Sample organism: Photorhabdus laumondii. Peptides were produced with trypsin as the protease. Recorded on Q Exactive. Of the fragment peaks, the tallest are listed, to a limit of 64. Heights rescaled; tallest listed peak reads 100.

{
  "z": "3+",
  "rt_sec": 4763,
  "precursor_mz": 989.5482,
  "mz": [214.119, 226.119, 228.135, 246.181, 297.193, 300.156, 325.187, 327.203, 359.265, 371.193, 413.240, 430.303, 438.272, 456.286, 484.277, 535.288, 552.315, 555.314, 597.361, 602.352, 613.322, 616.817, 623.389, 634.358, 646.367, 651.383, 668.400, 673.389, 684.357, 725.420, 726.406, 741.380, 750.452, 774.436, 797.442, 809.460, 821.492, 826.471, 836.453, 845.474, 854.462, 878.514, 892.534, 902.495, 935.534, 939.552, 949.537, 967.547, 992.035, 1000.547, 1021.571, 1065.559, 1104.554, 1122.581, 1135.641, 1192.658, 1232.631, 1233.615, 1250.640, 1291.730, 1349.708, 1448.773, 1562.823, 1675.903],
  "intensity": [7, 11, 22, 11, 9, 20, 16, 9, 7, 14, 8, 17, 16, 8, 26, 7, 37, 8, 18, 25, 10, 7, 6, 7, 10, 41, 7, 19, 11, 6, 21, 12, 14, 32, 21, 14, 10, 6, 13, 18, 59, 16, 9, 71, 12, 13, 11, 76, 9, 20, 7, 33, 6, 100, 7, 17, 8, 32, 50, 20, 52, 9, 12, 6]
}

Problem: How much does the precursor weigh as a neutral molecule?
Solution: Subtract 1.00728 from the m/z and multiply the result by 3: 2965.623 Da.

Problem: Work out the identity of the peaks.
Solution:
* 214.119 = int(NV)
* 226.119 = int(PAG)
* 228.135 = int(LN)
* 246.181 = y2
* 300.156 = b3
* 325.187 = int(PAGV)
* 327.203 = int(VLN)
* 359.265 = y3
* 371.193 = int(GELA)
* 413.240 = b4
* 430.303 = y4
* 438.272 = int(PAGVL)
* 456.286 = a5
* 484.277 = b5
* 552.315 = int(PAGVLN)
* 597.361 = b6
* 602.352 = y6
* 616.817 = y13-H2O 2+
* 673.389 = y7
* 726.406 = b7
* 774.436 = y8
* 797.442 = b8
* 826.471 = a9
* 836.453 = b9-H2O
* 845.474 = y9
* 854.462 = b9
* 902.495 = y10
* 939.552 = a10
* 949.537 = b10-H2O
* 967.547 = b10
* 992.035 = y21-NH3 2+
* 1000.547 = y21 2+
* 1065.559 = y11
* 1122.581 = y12
* 1135.641 = b12
* 1192.658 = b13
* 1232.631 = y13-H2O
* 1233.615 = y13-NH3
* 1250.640 = y13
* 1291.730 = b14
* 1349.708 = y14
* 1448.773 = y15
* 1562.823 = y16
* 1675.903 = y17

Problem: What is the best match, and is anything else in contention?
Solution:
* LGELALEAGIPAGVLNVVQGYGATAGDALVK [almost certain, 99%]